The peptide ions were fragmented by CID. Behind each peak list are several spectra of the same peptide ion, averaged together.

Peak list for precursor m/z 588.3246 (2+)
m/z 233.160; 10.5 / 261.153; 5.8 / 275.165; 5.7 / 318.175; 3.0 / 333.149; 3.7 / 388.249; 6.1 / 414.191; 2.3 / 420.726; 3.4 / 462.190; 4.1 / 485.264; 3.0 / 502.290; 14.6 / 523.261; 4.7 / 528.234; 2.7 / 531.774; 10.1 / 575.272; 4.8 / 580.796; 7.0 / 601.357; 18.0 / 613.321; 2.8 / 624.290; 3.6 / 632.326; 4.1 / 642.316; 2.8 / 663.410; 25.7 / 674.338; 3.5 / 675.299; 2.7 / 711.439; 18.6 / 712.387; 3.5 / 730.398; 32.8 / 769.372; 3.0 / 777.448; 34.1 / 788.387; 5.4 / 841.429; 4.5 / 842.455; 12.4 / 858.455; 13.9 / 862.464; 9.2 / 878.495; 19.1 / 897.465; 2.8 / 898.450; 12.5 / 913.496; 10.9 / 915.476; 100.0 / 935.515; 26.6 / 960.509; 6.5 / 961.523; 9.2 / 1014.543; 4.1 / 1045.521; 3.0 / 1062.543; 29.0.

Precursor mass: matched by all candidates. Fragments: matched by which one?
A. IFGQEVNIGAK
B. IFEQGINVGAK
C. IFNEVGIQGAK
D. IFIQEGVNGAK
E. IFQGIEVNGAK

Option: A; peptide: IFGQEVNIGAK.

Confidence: very high, 99%
Annotated peaks:
a2: 233.160
b2: 261.153
y3: 275.165
b3: 318.175
int(FGQ): 333.149
y4: 388.249
int(GQEV): 414.191
y8-H2O^2+: 420.726
int(FGQE): 462.190
y5-NH3: 485.264
y5: 502.290
y10-NH3^2+: 523.261
y10^2+: 531.774
b5: 575.272
y6: 601.357
b6: 674.338
y7-H2O: 712.387
y7: 730.398
b7: 788.387
y8-NH3: 841.429
y8: 858.455
y9-H2O: 897.465
y9-NH3: 898.450
y9: 915.476
y10-NH3: 1045.521
y10: 1062.543